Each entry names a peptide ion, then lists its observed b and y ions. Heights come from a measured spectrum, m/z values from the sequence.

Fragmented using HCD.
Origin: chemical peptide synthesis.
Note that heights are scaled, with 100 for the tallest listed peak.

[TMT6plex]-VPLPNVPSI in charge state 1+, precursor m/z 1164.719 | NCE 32
{219.134, 2} <y2>
{316.187, 37} <y3>
{329.239, 100} <b1>
{415.255, 8} <y4>
{426.291, 19} <b2>
{539.375, 82} <b3>
{626.351, 27} <y6>
{636.428, 1} <b4>
{739.435, 2} <y7>
{750.471, 35} <b5>
{836.488, 14} <y8>
{849.540, 37} <b6>
{1033.624, 1} <b8>

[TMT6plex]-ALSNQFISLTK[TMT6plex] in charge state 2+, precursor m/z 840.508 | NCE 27
{301.207, 100} <b1>
{376.276, 82} <y1>
{414.291, 77} <b2>
{477.323, 65} <y2>
{501.323, 46} <b3>
{590.407, 26} <y3>
{615.366, 29} <b4>
{677.440, 83} <y4>
{690.408, 12} <y10^2+>
{743.425, 37} <b5>
{790.524, 35} <y5>
{890.493, 29} <b6>
{937.592, 26} <y6>
{1003.577, 25} <b7>
{1065.651, 11} <y7>
{1090.609, 10} <b8>
{1179.693, 13} <y8>
{1203.693, 5} <b9>
{1266.725, 13} <y9>
{1304.741, 7} <b10>
{1379.810, 11} <y10>

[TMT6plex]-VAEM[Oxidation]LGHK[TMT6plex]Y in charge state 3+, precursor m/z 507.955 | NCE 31
{182.081, 2} <y1>
{329.239, 8} <b1>
{338.703, 43} <y3^2+>
{367.213, 26} <y4^2+>
{400.276, 15} <b2>
{423.755, 7} <y5^2+>
{492.263, 20} <b7^2+>
{497.273, 5} <y6^2+>
{529.318, 56} <b3>
{539.339, 100} <y2>
{597.313, 7} <y8^2+>
{733.419, 50} <y4>
{789.438, 11} <b5>
{846.459, 29} <b6>

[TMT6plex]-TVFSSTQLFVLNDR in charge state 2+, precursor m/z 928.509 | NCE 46
{175.119, 100} <y1>
{290.146, 10} <y2>
{331.218, 98} <b1>
{404.189, 14} <y3>
{430.286, 56} <b2>
{517.273, 16} <y4>
{577.355, 40} <b3>
{616.341, 9} <y5>
{664.387, 30} <b4>
{751.419, 21} <b5>
{763.410, 9} <y6>
{852.466, 15} <b6>
{876.494, 4} <y7>
{980.525, 30} <b7>
{1004.552, 3} <y8>
{1093.609, 5} <b8>
{1105.600, 3} <y9>
{1192.632, 2} <y10>
{1279.664, 2} <y11>
{1426.733, 2} <y12>

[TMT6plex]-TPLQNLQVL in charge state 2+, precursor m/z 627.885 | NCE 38
{132.102, 9} <y1>
{231.170, 15} <y2>
{331.218, 29} <b1>
{359.229, 2} <y3>
{428.271, 4} <b2>
{541.355, 72} <b3>
{669.413, 58} <b4>
{783.456, 100} <b5>
{896.540, 29} <b6>
{1024.599, 16} <b7>

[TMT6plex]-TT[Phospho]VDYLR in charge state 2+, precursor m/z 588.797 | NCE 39
{175.119, 75} <y1>
{288.203, 7} <y2>
{331.218, 15} <b1>
{451.266, 100} <y3>
{512.232, 4} <b2>
{566.293, 10} <y4>
{665.362, 19} <y5>
{726.327, 13} <b4>
{889.391, 5} <b5>
{1002.475, 1} <b6>

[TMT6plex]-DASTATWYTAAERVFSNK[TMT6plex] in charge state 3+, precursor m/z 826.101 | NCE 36
{345.197, 67} <b1>
{376.276, 100} <y1>
{416.234, 33} <b2>
{490.298, 50} <y6^2+>
{503.266, 33} <b3>
{577.351, 33} <y3>
{604.314, 33} <b4>
{675.351, 33} <b5>
{676.380, 17} <y10^2+>
{724.419, 50} <y4>
{776.399, 67} <b6>
{823.488, 33} <y5>
{827.407, 17} <b13^2+>
{901.475, 17} <y13^2+>
{936.994, 33} <y14^2+>
{962.478, 33} <b7>
{987.518, 17} <y15^2+>
{1031.034, 33} <y16^2+>
{1066.552, 50} <y17^2+>
{1125.541, 17} <b8>

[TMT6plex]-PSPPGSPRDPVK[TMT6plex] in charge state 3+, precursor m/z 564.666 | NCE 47
{286.702, 2} <y3^2+>
{327.223, 1} <b1>
{376.276, 61} <y1>
{414.255, 70} <b2>
{470.793, 6} <y6^2+>
{475.344, 17} <y2>
{503.288, 6} <b8^2+>
{511.308, 3} <b3>
{514.309, 2} <y7^2+>
{560.801, 11} <b9^2+>
{572.397, 100} <y3>
{591.346, 9} <y9^2+>
{639.872, 24} <y10^2+>
{665.382, 15} <b5>
{683.388, 5} <y11^2+>
{687.424, 10} <y4>
{752.414, 16} <b6>
{940.578, 2} <y6>
{1120.595, 3} <b9>
{1181.684, 9} <y9>
{1278.737, 3} <y10>
{1365.769, 6} <y11>

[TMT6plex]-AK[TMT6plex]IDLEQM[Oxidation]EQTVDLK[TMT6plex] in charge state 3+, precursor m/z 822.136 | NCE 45
{301.207, 9} <b1>
{329.736, 8} <b2^2+>
{376.276, 38} <y1>
{386.278, 5} <b3^2+>
{443.792, 100} <b4^2+>
{489.360, 55} <y2>
{500.334, 15} <b5^2+>
{564.855, 35} <b6^2+>
{604.387, 26} <y3>
{628.884, 24} <b7^2+>
{658.465, 15} <b2>
{702.402, 2} <b8^2+>
{703.455, 13} <y4>
{771.549, 4} <b3>
{804.503, 11} <y5>
{886.576, 32} <b4>
{932.561, 3} <y6>
{999.660, 6} <b5>
{1061.604, 2} <y7>
{1128.703, 13} <b6>
{1256.761, 5} <b7>

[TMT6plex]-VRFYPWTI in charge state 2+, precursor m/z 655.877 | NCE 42
{132.102, 19} <y1>
{233.150, 26} <y2>
{329.239, 15} <b1>
{398.239, 39} <b4^2+>
{446.766, 100} <b5^2+>
{485.340, 17} <b2>
{516.282, 6} <y4>
{539.805, 32} <b6^2+>
{590.329, 4} <b7^2+>
{632.408, 12} <b3>
{795.471, 20} <b4>
{892.524, 6} <b5>
{1078.604, 4} <b6>

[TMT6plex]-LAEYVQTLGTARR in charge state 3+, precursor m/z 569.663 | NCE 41
{175.119, 52} <y1>
{201.632, 1} <y3^2+>
{252.156, 1} <y4^2+>
{280.667, 4} <y5^2+>
{331.220, 1} <y2>
{337.209, 7} <y6^2+>
{343.254, 16} <b1>
{387.733, 6} <y7^2+>
{402.257, 2} <y3>
{414.291, 20} <b2>
{451.762, 5} <y8^2+>
{501.296, 4} <y9^2+>
{503.305, 2} <y4>
{543.334, 100} <b3>
{560.326, 18} <y5>
{582.828, 6} <y10^2+>
{647.349, 2} <y11^2+>
{673.410, 7} <y6>
{682.868, 6} <y12^2+>
{706.397, 77} <b4>
{766.935, 4} <b12^2+>
{774.458, 6} <y7>
{805.466, 23} <b5>
{902.517, 3} <y8>
{933.524, 6} <b6>
{1034.572, 2} <b7>

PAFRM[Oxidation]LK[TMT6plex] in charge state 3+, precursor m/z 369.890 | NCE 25
{169.097, 8} <b2>
{236.637, 2} <b4^2+>
{310.155, 1} <b5^2+>
{376.276, 17} <y1>
{396.752, 5} <y4^2+>
{470.286, 44} <y5^2+>
{489.360, 4} <y2>
{505.805, 100} <y6^2+>

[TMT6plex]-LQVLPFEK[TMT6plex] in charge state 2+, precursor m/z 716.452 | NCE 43
{343.254, 49} <b1>
{376.276, 31} <y1>
{471.313, 100} <b2>
{505.318, 16} <y2>
{570.381, 52} <b3>
{652.387, 8} <y3>
{683.465, 23} <b4>
{749.440, 57} <y4>
{862.524, 10} <y5>
{927.586, 1} <b6>
{961.592, 3} <y6>
{1089.651, 1} <y7>

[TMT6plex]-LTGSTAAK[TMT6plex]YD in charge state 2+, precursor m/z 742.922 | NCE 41
{343.254, 100} <b1>
{444.302, 41} <b2>
{501.323, 30} <b3>
{588.355, 30} <b4>
{594.871, 29} <b8^2+>
{654.366, 55} <y3>
{689.403, 59} <b5>
{725.403, 54} <y4>
{760.440, 82} <b6>
{796.440, 28} <y5>
{831.477, 61} <b7>
{897.488, 17} <y6>
{1041.541, 34} <y8>
{1142.589, 45} <y9>